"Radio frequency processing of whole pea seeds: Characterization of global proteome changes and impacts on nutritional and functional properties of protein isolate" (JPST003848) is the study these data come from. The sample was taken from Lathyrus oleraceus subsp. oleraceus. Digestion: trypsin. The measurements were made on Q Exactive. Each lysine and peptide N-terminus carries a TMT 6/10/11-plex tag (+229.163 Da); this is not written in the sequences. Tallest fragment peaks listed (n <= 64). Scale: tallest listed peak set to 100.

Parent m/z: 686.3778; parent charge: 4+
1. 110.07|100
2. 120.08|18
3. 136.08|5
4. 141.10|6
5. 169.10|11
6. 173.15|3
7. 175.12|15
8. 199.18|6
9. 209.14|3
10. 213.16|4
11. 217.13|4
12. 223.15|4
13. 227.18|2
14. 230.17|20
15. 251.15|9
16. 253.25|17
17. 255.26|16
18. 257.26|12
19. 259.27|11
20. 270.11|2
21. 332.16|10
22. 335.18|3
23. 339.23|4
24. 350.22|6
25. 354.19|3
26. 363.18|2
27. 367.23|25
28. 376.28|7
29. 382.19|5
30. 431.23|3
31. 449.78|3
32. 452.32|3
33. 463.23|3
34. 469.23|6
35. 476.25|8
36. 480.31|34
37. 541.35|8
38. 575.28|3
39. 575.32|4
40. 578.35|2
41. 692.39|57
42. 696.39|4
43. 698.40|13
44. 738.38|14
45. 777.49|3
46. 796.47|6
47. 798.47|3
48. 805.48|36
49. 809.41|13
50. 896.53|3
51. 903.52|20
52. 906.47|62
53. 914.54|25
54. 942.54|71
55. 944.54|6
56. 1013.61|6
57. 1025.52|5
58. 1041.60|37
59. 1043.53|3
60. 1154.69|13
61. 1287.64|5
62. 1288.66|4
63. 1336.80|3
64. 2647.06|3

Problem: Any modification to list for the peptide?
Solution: Nope.

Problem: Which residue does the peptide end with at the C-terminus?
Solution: Arginine (R)

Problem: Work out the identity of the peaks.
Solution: 175.12: y_1 +R | 476.25: y_4 +TAE | 575.32: y_5 +V | 738.38: y_6 +Y | 809.41: y_7 +A | 906.47: y_8 +P | 1043.53: y_9 +H | 1287.64: y_11 +PF | 367.23: b_1 +H | 480.31: b_2 +I | 692.39: b_4 +PD | 805.48: b_5 +L | 942.54: b_6 +H | 1041.60: b_7 +V | 1154.69: b_8 +L | 1025.52: y_9-H2O | 1336.80: b_10-H2O | 339.23: a_1 | 452.32: a_2 | 777.49: a_5 | 914.54: a_6 | 1013.61: a_7 | 141.10: int(PA-CO) | 169.10: int(PA) | 199.18: int(LI-CO) | 213.16: int(VL) | 223.15: int(LH-CO) | 227.18: int(LI) | 251.15: int(LH) | 332.16: int(PAY) | 350.22: int(LHV) | 382.19: int(PFH) | 431.23: int(PAYV) | 463.23: int(PDLH) | 110.07: imm(H) | 120.08: imm(F) | 136.08: imm(Y) | 230.17: tag ion

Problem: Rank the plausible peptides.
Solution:
- HIPDLHVLISTPFHPAYVTAER (prob. 99%)